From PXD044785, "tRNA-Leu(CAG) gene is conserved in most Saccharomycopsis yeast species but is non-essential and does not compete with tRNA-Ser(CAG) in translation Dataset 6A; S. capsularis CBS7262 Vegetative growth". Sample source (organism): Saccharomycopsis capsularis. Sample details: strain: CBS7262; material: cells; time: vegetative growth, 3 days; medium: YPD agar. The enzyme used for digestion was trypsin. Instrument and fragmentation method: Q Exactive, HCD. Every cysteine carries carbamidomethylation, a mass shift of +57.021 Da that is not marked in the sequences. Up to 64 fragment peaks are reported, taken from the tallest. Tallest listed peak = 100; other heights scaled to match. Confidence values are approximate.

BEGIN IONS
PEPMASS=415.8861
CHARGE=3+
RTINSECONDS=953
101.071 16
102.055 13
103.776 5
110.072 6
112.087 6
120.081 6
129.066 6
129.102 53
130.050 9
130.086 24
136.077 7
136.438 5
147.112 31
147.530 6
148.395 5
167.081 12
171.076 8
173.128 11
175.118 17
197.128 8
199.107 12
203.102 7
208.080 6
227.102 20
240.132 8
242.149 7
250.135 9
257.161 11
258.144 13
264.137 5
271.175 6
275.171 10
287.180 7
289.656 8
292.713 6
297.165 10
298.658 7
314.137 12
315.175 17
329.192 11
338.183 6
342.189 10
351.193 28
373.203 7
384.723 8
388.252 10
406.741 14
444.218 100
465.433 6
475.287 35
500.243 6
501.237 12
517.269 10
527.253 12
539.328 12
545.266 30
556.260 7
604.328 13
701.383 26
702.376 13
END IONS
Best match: RGTETPESLQK - 99%
Molecular formula: C51H88N16O20
Calculated mass: 1244.6361 Da
Mass error: +0.3 ppm
From protein: Guanylate kinase (DASC09_057330, A0AAV5QUI8)
Observed mass: 1244.636 Da
Order not fixed by the main ion series: R1-T3
Peaks accounted for:
* 101.071 = imm. Q
* 102.055 = imm. E
* 112.087 = imm. R-17
* 129.102 = y(1)-18
* 130.086 = y(1)-17
* 147.112 = y(1)
* 199.107 = internal-TP
* 227.102 = internal-PE
* 242.149 = internal-LQ
* 257.161 = y(2)-18
* 258.144 = y(2)-17
* 275.171 = y(2)
* 287.180 = a(3)
* 297.165 = b(3)-18
* 315.175 = b(3)
* 342.189 = y(6)-18^2
* 351.193 = y(6)^2
* 388.252 = y(3)
* 444.218 = b(4)
* 475.287 = y(4)
* 517.269 = a(5)
* 527.253 = b(5)-18
* 545.266 = b(5)
* 604.328 = y(5)
* 701.383 = y(6)